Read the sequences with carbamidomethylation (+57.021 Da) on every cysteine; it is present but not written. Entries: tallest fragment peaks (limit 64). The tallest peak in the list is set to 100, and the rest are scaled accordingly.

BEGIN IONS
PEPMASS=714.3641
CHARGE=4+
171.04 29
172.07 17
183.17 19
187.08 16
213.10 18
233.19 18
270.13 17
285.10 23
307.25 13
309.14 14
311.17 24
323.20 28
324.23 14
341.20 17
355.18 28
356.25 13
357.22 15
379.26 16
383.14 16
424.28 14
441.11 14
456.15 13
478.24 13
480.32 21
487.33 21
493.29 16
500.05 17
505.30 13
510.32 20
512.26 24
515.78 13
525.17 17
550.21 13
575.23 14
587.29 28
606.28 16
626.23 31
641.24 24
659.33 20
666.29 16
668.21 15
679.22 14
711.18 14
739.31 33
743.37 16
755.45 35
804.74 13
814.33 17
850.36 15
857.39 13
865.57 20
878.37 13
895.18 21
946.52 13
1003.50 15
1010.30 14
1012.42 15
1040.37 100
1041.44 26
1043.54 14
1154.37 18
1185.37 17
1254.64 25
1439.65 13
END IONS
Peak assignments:
626.23	y5
739.31	y6
1040.37	y9
1254.64	y11
1439.65	y13
213.10	b2
270.13	b3
383.14	b4
641.24	b6
1003.50	b10
659.33	b13^2
850.36	y7-H2O
355.18	a4
512.26	b5 or y4
1041.44	y9+i
Possible peptides:
1) IVGLEEASGFISIVGQTIGDELNSDYK	very likely, 90%
Molecular formula: C126H200N30O45 | Mass error: -0.4 ppm | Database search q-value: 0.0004 | Protein: Putative transcriptional regulator (Tery_0202, Q119Y3) | Protein's organism: Trichodesmium erythraeum

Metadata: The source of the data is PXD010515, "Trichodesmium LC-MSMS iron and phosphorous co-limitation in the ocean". Taxon: Trichodesmium erythraeum IMS101. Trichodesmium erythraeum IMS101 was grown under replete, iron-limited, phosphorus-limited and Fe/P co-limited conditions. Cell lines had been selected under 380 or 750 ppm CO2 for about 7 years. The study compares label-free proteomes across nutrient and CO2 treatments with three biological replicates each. The protease used was trypsin. Measured on Orbitrap Fusion. Expect fragment mass errors of up to 0.5 m/z.